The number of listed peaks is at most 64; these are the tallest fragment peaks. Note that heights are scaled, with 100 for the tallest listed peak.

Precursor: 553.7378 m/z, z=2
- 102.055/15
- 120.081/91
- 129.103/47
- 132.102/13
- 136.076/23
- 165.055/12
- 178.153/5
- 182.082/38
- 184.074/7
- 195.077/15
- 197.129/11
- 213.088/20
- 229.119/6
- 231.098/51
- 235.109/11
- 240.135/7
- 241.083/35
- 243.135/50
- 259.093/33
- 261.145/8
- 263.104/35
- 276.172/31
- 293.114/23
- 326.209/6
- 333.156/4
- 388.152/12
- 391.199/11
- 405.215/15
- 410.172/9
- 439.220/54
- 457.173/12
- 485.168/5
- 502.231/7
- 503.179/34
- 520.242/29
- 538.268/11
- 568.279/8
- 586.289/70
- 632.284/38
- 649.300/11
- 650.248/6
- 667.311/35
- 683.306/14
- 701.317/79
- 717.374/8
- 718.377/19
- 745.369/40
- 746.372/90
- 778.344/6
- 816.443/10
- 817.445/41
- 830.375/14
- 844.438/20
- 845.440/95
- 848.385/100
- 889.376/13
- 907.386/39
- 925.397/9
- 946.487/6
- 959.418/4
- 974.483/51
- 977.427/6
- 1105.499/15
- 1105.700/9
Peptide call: EEFDFKEY
Posterior probability: 0.99
PTMs: none; Elemental formula: C52H67N9O18; Theoretical neutral mass: 1105.4604 Da; Error: +0.6 ppm; Bond coverage: 6 of 7; From protein: Terminal uridylyltransferase 4 (TUT4, Q5TAX3); Location: 1198-1205; Organism: Homo sapiens; Observed mass: 1105.461 Da; Order not shown by the fragments: K6-E7
Peaks accounted for:
- 102.055/15 a_1
- 120.081/91 imm. F
- 129.103/47 ?
- 132.102/13 ?
- 136.076/23 imm. Y
- 165.055/12 ?
- 178.153/5 ?
- 182.082/38 y_1
- 184.074/7 ?
- 195.077/15 ?
- 197.129/11 ?
- 213.088/20 ?
- 229.119/6 ?
- 231.098/51 a_2
- 235.109/11 int(FD-CO)
- 240.135/7 ?
- 241.083/35 b_2-H2O
- 243.135/50 ?
- 259.093/33 b_2
- 261.145/8 ?
- 263.104/35 int(FD)
- 276.172/31 int(FK)
- 293.114/23 y_2-H2O
- 326.209/6 ?
- 333.156/4 ?
- 388.152/12 b_3-H2O
- 391.199/11 int(DFK)
- 405.215/15 int(FKE)
- 410.172/9 int(FDF)
- 439.220/54 y_3
- 457.173/12 ?
- 485.168/5 ?
- 502.231/7 ?
- 503.179/34 b_4-H2O
- 520.242/29 int(DFKE)
- 538.268/11 int(FDFK)
- 568.279/8 y_4-H2O
- 586.289/70 y_4
- 632.284/38 ?
- 649.300/11 ?
- 650.248/6 b_5-H2O
- 667.311/35 ?
- 683.306/14 y_5-H2O
- 701.317/79 y_5
- 717.374/8 ?
- 718.377/19 ?
- 745.369/40 ?
- 746.372/90 ?
- 778.344/6 b_6-H2O
- 816.443/10 ?
- 817.445/41 ?
- 830.375/14 y_6-H2O
- 844.438/20 ?
- 845.440/95 ?
- 848.385/100 y_6
- 889.376/13 ?
- 907.386/39 b_7-H2O
- 925.397/9 b_7
- 946.487/6 ?
- 959.418/4 y_7-H2O
- 974.483/51 ?
- 977.427/6 y_7
- 1105.499/15 ?
- 1105.700/9 ?

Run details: Sample from Homo sapiens. The sample: strain: HCT116; material: colon cancer cells. Enzyme field: none; sample not digested. Instrument: Orbitrap Fusion Lumos.